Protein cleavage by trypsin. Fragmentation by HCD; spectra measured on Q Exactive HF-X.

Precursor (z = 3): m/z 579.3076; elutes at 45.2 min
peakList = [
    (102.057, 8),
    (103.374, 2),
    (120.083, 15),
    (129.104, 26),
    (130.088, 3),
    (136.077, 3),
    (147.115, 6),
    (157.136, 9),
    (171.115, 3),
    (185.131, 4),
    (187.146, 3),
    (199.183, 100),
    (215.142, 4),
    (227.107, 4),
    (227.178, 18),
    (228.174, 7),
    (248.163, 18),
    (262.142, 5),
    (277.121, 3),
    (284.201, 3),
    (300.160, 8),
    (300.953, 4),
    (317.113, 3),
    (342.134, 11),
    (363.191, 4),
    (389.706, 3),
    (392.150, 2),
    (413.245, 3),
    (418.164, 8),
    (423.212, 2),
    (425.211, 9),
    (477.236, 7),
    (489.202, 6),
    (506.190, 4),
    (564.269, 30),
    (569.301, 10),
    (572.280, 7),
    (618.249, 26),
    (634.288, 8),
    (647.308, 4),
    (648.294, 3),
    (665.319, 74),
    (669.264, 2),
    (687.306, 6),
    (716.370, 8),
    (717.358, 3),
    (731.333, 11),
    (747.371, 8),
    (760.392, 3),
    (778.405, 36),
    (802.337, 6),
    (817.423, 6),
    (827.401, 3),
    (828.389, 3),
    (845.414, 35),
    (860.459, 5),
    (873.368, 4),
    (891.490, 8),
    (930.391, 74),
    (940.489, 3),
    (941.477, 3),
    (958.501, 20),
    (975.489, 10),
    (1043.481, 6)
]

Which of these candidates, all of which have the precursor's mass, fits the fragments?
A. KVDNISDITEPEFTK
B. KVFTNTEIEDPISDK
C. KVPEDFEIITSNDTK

C, i.e. KVPEDFEIITSNDTK.

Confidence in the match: 90%
Identified fragments:
y1: 147.12
y2: 248.16
y3: 363.19
y4: 477.24
y5: 564.27
y6: 665.32
y7: 778.41
y7^2: 389.71
y8: 891.49
b2: 228.17
b5: 569.30
b6: 716.37
b7: 845.41
b7^2: 423.21
b8: 958.50
y1-H2O: 129.10
y1-NH3: 130.09
y6-H2O: 647.31
y6-NH3: 648.29
y7-H2O: 760.39
b7-H2O: 827.40
b7-NH3: 828.39
b8-H2O: 940.49
b8-NH3: 941.48
a7: 817.42
internal-IT-CO: 187.15
internal-IT: 215.14
internal-PE: 227.11
internal-FE: 277.12
internal-SND: 317.11
internal-PED: 342.13
internal-EDF: 392.15
internal-TSND: 418.16
internal-PEDF: 489.20
internal-PEDFE: 618.25
internal-PEDFEI: 731.33
immonium E: 102.06
immonium F: 120.08
Probable second peptide in the scan: LIGADDFYDK (2+, m/z 578.79): b2 227.18, y2 262.14, b3 284.20, y3 425.21, y4 572.28, y5 687.31, y6 802.34, y7 873.37, y8 930.39, y9 1043.48